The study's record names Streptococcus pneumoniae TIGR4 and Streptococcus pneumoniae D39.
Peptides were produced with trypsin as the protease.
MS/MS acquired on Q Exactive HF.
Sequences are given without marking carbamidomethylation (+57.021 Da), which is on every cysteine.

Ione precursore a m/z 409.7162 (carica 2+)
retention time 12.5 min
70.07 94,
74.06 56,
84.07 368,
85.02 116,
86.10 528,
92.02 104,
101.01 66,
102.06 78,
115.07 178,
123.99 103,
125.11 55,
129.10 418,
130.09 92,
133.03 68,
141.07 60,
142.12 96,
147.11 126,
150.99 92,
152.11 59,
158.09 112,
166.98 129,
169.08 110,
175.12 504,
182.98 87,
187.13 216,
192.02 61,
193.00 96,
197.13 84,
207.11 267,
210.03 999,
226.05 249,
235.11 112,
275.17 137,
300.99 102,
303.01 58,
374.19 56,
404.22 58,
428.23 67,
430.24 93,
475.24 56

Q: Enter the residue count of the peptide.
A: Its length is 8 residues.

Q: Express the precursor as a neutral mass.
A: Neutral mass: 817.418 Da; formula: (m/z − 1.00728) × 2.

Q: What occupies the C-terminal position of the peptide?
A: K (lysine).

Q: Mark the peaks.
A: 147.11 [y1], 275.17 [y3], 404.22 [y4], 475.24 [y5], 129.10 [y1-H2O], 130.09 [y1-NH3], 197.13 [b2-H2O], 74.06 [T immonium], 86.10 [L/I immonium], 102.06 [E immonium]

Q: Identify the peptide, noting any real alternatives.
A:
* LTEAEGAK - confident

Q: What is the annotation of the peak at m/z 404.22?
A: The ion at m/z 404.22 is y4, corresponding to the last 4 residues (EGAK), charge 1+.

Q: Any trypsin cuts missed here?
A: None present.